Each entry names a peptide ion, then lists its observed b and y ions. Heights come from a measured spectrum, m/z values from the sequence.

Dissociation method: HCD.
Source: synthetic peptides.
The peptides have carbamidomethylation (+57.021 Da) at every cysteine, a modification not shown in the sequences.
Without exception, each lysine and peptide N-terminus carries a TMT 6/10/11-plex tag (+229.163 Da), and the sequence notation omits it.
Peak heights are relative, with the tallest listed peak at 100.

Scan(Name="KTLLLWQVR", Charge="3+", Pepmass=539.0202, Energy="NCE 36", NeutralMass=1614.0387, peaks=[(514.368,100,"b_5++"),(457.826,65,"b_4++"),(175.119,57,"y_1"),(401.284,52,"b_3++"),(671.437,45,"b_7++"),(607.407,36,"b_6++"),(814.493,31,"y_6"),(344.742,28,"b_2++"),(701.409,28,"y_5"),(588.325,23,"y_4"),(1028.625,19,"y_8"),(294.218,18,"b_1++"),(927.577,12,"y_7"),(720.971,11,"b_8++"),(1027.728,10,"b_5"),(402.246,7,"y_3"),(914.644,7,"b_4"),(274.187,5,"y_2"),(801.560,4,"b_3"),(587.428,3,"b_1"),(1213.807,3,"b_6"),(688.476,2,"b_2")])

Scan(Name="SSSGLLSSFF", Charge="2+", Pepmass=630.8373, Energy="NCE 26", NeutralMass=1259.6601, peaks=[(661.372,100,"b_5"),(948.520,70,"b_8"),(313.155,59,"y_2"),(774.456,47,"b_6"),(861.488,41,"b_7"),(166.086,17,"y_1"),(548.288,11,"b_4"),(400.187,10,"y_3"),(1095.588,10,"b_9")])

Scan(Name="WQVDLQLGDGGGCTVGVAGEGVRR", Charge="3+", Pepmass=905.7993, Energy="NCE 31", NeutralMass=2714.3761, peaks=[(716.360,100,"y_15++"),(979.497,36,"y_20++"),(1284.679,33,"b_9"),(758.403,30,"b_4"),(999.546,14,"b_6"),(1150.574,10,"y_23++"),(175.119,9,"y_1"),(544.308,8,"b_2"),(1112.630,8,"b_7"),(244.159,7,"y_4++"),(416.250,7,"b_1"),(871.488,7,"b_5"),(1271.140,6,"b_23++"),(643.377,5,"b_3"),(1037.011,5,"y_21++"),(1086.545,5,"y_22++"),(487.310,4,"y_4"),(450.754,3,"y_9++"),(744.411,3,"y_7"),(773.873,3,"y_16++"),(802.384,3,"y_17++"),(858.926,3,"y_18++"),(922.955,3,"y_19++"),(1169.652,3,"b_8"),(372.709,2,"y_7++"),(550.812,2,"y_11++"),(630.828,2,"y_12++"),(1431.712,2,"y_15"),(1455.743,2,"b_12"),(337.191,1,"y_6++"),(422.243,1,"y_8++"),(659.338,1,"y_13++"),(673.374,1,"y_6"),(1341.700,1,"b_10")])

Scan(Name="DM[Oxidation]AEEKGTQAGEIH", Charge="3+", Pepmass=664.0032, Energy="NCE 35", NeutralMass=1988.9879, peaks=[(156.077,100,"y_1"),(861.424,49,"b_12++"),(269.161,22,"y_2"),(917.966,12,"b_13++"),(796.903,10,"b_11++"),(732.874,8,"b_9++"),(345.197,6,"b_1"),(589.810,5,"b_6++"),(768.392,5,"b_10++"),(668.845,4,"b_8++"),(455.225,3,"y_4"),(398.203,2,"y_3"),(526.262,2,"y_5"),(618.321,2,"b_7++"),(692.312,2,"b_4"),(749.889,2,"y_12++"),(492.233,1,"b_2"),(563.270,1,"b_3"),(649.849,1,"y_10++")])

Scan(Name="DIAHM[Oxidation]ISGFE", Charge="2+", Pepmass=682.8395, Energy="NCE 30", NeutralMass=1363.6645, peaks=[(407.210,100,"b_5++"),(463.752,30,"b_6++"),(535.779,27,"b_8++"),(507.268,24,"b_7++"),(529.318,20,"b_3"),(666.377,20,"b_4"),(609.313,11,"b_9++"),(295.129,7,"y_2"),(345.197,6,"b_1"),(439.182,6,"y_4"),(813.413,6,"b_5"),(458.281,5,"b_2"),(552.266,4,"y_5"),(148.060,3,"y_1"),(926.497,3,"b_6"),(352.150,2,"y_3"),(699.302,1,"y_6")])

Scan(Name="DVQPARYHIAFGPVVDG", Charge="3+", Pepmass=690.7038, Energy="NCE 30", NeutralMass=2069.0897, peaks=[(792.928,100,"b_12++"),(690.883,66,"b_10++"),(890.988,51,"b_14++"),(598.822,44,"b_8++"),(764.417,38,"b_11++"),(655.364,27,"b_9++"),(191.066,12,"y_2"),(290.135,10,"y_3"),(940.523,7,"b_15++"),(841.454,6,"b_13++"),(486.256,4,"y_5"),(572.324,4,"b_3"),(345.197,3,"b_1"),(543.277,3,"y_6"),(444.266,2,"b_2"),(448.761,2,"b_6++"),(530.293,2,"b_7++"),(896.515,2,"b_6")])

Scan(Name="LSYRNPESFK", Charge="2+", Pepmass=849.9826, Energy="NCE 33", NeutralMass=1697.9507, peaks=[(836.472,100,"y_5"),(376.276,64,"y_1"),(610.376,62,"y_3"),(863.494,40,"b_5"),(1089.589,40,"b_7"),(749.451,39,"b_4"),(950.514,35,"y_6"),(343.254,34,"b_1"),(523.344,20,"y_2"),(430.286,15,"b_2"),(545.298,14,"b_7++"),(1323.689,14,"b_9"),(635.343,13,"y_8++"),(1356.711,11,"y_9"),(662.348,10,"b_9++"),(678.859,10,"y_9++"),(553.811,6,"y_7++"),(588.814,6,"b_8++"),(593.350,6,"b_3")])

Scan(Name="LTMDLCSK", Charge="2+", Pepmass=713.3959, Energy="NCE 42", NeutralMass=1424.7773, peaks=[(690.369,100,"b_4"),(343.254,73,"b_1"),(444.302,45,"b_2"),(736.422,39,"y_4"),(463.308,38,"y_2"),(623.338,36,"y_3"),(376.276,33,"y_1"),(851.449,14,"y_5"),(803.453,13,"b_5"),(1083.538,13,"y_7"),(575.342,11,"b_3"),(963.484,8,"b_6"),(982.490,8,"y_6"),(1050.516,2,"b_7")])

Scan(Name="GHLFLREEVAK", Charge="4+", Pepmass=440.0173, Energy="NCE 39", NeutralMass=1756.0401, peaks=[(424.251,100,"b_2"),(610.864,62,"y_8++"),(447.313,54,"y_2"),(376.276,45,"y_1"),(537.335,43,"b_3"),(287.192,34,"b_1"),(606.340,28,"b_8++"),(212.629,23,"b_2++"),(667.406,12,"y_9++"),(546.381,9,"y_3"),(404.563,8,"b_8+++"),(269.171,6,"b_3++"),(342.705,6,"b_4++"),(480.787,6,"y_6++"),(541.819,6,"b_7++"),(477.298,4,"b_6++"),(804.466,4,"y_5"),(399.247,3,"b_5++"),(684.403,3,"b_4"),(361.548,2,"b_7+++"),(655.875,2,"b_9++"),(318.534,1,"b_6+++")])

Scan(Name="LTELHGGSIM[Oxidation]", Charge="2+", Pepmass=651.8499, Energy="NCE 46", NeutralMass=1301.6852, peaks=[(573.345,100,"b_3"),(686.429,62,"b_4"),(412.247,16,"b_5++"),(444.302,16,"b_2"),(440.758,14,"b_6++"),(166.053,13,"y_1"),(343.254,13,"b_1"),(469.269,8,"b_7++"),(279.137,2,"y_2"),(823.488,2,"b_5"),(512.785,1,"b_8++")])

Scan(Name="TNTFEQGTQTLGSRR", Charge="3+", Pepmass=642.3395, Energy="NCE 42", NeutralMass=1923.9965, peaks=[(546.308,100,"b_3"),(175.119,69,"y_1"),(693.377,48,"b_4"),(822.419,48,"b_5"),(445.261,37,"b_2"),(331.218,21,"b_1"),(475.274,13,"y_4"),(552.299,11,"y_10++"),(950.478,8,"b_6"),(1007.500,8,"b_7"),(588.358,7,"y_5"),(689.405,7,"y_6"),(488.270,6,"y_9++"),(345.206,5,"y_6++"),(409.236,5,"y_7++"),(294.682,4,"y_5++"),(459.759,4,"y_8++"),(740.879,4,"y_13++"),(797.900,4,"y_14++"),(817.464,4,"y_7"),(975.533,4,"y_9"),(238.140,3,"y_4++"),(690.355,3,"y_12++"),(209.630,2,"y_3++"),(418.252,2,"y_3"),(616.821,2,"y_11++"),(1103.592,2,"y_10"),(1108.547,2,"b_8"),(918.512,1,"y_8")])

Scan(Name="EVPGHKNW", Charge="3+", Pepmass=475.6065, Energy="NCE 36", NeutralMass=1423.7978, peaks=[(612.355,100,"b_4"),(458.281,57,"b_2"),(359.213,33,"b_1"),(676.398,24,"y_3"),(375.211,14,"b_5++"),(553.840,8,"b_6++"),(555.334,8,"b_3"),(407.232,7,"y_4++"),(205.097,6,"y_1"),(484.269,5,"y_6++"),(610.861,5,"b_7++"),(749.414,4,"b_5"),(870.478,4,"y_5"),(967.531,4,"y_6"),(319.140,3,"y_2"),(813.457,3,"y_4")])

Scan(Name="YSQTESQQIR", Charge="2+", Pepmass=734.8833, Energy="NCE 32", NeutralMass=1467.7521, peaks=[(1076.533,100,"y_9"),(838.414,88,"b_5"),(175.119,70,"y_1"),(393.234,67,"b_1"),(631.352,57,"y_5"),(1181.564,47,"b_8"),(1294.648,33,"b_9"),(1053.505,32,"b_7"),(608.324,28,"b_3"),(709.372,25,"b_4"),(861.442,25,"y_7"),(925.446,25,"b_6"),(480.266,22,"b_2"),(989.501,22,"y_8"),(760.395,14,"y_6"),(416.262,8,"y_3"),(288.203,7,"y_2"),(544.320,6,"y_4")])

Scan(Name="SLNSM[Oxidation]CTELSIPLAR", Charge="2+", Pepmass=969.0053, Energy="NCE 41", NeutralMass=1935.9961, peaks=[(317.202,100,"b_1"),(175.119,90,"y_1"),(456.293,78,"y_4"),(544.329,50,"b_3"),(430.286,42,"b_2"),(631.361,37,"b_4"),(769.493,37,"y_7"),(999.583,31,"y_9"),(569.377,19,"y_5"),(656.409,17,"y_6"),(898.536,17,"y_8"),(1159.614,16,"y_10"),(246.156,14,"y_2"),(778.397,7,"b_5"),(1168.518,5,"b_8"),(359.240,4,"y_3"),(938.427,3,"b_6")])